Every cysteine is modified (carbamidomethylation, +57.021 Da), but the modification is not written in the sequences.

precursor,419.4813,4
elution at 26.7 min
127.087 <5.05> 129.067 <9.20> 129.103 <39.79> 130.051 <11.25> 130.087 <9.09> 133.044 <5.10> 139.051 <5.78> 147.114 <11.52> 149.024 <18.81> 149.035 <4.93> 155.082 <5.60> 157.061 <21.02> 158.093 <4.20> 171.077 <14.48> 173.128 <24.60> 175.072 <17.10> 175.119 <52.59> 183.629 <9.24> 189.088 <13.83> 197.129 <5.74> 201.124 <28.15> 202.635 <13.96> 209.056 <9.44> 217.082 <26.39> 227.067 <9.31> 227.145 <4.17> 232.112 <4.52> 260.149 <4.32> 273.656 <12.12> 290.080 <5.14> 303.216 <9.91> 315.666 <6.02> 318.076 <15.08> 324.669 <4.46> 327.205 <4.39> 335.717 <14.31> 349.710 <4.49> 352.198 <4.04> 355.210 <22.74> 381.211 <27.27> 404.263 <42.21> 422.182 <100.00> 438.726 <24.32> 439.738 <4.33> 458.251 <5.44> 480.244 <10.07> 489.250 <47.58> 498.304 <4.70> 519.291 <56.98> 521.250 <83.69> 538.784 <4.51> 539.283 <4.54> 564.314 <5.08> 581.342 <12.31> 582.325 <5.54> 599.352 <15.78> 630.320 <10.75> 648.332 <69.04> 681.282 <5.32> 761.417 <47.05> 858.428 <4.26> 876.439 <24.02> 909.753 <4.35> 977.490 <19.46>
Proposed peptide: KKGPSTVTDLEDTKR
Match confidence: 0.99
PTMs: none
Calculated monoisotopic mass: 1673.8948 Da
Precursor error: +0.8 ppm
Order not shown by the fragments: G3-S5
Explained peaks: y1 +R at 175.119, y2 +K at 303.216, y3 +T at 404.263, y3++ at 202.635, y4 +D at 519.291, y4++ at 260.149, y5 +E at 648.332, y5++ at 324.669, y6 +L at 761.417, y6++ at 381.211, y7 +D at 876.439, y7++ at 438.726, y8 +T at 977.490, y8++ at 489.250, y9++ +V at 538.784, b2++ +KK at 129.103, b5 +GPS at 498.304, b6 +T at 599.352, b7++ +V at 349.710, y1-NH3 at 158.093, y5-H2O at 630.320, y5-H2O++ at 315.666, y7-H2O at 858.428, y8-H2O++ at 480.244, b6-H2O at 581.342, b6-NH3 at 582.325, internal-GP-CO at 127.087, internal-GP at 155.082, internal-ST-H2O at 171.077, internal-TV-CO at 173.128, internal-ST at 189.088, internal-TV at 201.124, internal-TD at 217.082, y9++ 13C at 539.283

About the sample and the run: The sample was taken from Homo sapiens. Conditions of this sample: material: cells; genotype: EGFR S1039A; treatment: EGF; extract: EGFR immunoprecipitate; method: AP-MS, Q Exactive. The peptides come from proteins digested with trypsin. The peptide ions were fragmented by HCD.